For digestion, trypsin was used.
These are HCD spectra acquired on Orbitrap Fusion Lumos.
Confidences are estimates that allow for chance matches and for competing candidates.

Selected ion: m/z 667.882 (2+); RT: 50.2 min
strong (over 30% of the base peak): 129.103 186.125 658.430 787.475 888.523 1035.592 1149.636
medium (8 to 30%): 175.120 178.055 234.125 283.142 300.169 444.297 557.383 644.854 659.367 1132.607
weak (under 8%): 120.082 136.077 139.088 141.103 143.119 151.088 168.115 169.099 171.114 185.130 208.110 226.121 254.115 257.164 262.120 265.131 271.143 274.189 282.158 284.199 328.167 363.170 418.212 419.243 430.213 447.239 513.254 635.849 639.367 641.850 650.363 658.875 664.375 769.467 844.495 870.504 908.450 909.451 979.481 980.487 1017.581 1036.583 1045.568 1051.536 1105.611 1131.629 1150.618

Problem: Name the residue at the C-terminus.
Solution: Arginine (R)

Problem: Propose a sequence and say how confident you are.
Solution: GKNFTETIGIVR (prob. 99%)

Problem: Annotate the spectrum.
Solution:
mz,ion
175.120,y1
274.189,y2
444.297,y4
557.383,y5
658.430,y6
787.475,y7
888.523,y8
1035.592,y9
1149.636,y10
639.367,y11 2+
186.125,b2
300.169,b3
447.239,b4
257.164,y2-NH3
769.467,y7-H2O
870.504,y8-H2O
1017.581,y9-H2O
1131.629,y10-H2O
1132.607,y10-NH3
168.115,b2-H2O
169.099,b2-NH3
282.158,b3-H2O
283.142,b3-NH3
430.213,b4-NH3
419.243,a4
658.875,parent-H2O 2+
659.367,parent-NH3 2+
143.119,internal-IG-CO
171.114,internal-IG
234.125,internal-NF-CO
262.120,internal-NF
284.199,internal-IGI
363.170,internal-NFT
120.082,imm(F)

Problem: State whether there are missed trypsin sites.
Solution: Missed sites: 1, after K2.